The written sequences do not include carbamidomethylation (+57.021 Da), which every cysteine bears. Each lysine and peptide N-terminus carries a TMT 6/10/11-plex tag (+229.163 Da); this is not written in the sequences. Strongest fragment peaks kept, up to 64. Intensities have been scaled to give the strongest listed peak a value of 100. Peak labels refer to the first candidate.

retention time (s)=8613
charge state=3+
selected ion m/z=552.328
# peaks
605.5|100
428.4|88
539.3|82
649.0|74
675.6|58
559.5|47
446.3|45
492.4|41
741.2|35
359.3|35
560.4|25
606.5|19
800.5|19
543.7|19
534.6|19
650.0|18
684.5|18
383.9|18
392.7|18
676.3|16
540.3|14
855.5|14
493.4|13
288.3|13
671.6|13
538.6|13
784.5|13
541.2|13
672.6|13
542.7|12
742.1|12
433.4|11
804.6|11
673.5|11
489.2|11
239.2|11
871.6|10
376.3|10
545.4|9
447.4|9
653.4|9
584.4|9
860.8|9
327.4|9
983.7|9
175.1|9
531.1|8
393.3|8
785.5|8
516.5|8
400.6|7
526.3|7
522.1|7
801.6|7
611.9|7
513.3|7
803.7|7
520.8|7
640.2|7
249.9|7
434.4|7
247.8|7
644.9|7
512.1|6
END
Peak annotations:
175.1,y1 +R
288.3,y2 +L
359.3,y3 +A
446.3,y4 +S
559.5,y5 +I
800.5,y7 +QL
871.6,y8 +A
513.3,b3 +GPE
584.4,b4 +A
784.5,b6 +SL
855.5,b7 +A
428.4,b7 2+
983.7,b8 +Q
492.4,b8 2+
605.5,b10 2+ +LI
649.0,b11 2+ +S
684.5,b12 2+ +A
741.2,b13 2+ +L
653.4,b5-H2O
675.6,b12-H2O 2+
447.4,y4 M+1
785.5,b6 M+1
801.6,y7 M+1
Best hit: GPEASLAQLISALR
Confidence: confident
Formula: C70[13C]4H128N19[15N]O22
Monoisotopic mass: 1653.9617 Da
Matched intensity: 56%
Bond coverage: 10 of 13
From protein: Tumor necrosis factor receptor superfamily member 21 (TNFRSF21, O75509)
Protein positions: 470-483
Residues the ladder does not order: G1-E3, S5-L6

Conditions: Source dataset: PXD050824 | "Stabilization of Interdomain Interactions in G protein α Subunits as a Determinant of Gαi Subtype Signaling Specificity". Sample origin: Homo sapiens. Proteins were digested with trypsin. Fragmentation by CID; spectra measured on Orbitrap Fusion. Fragment m/z values are accurate only to about 0.5.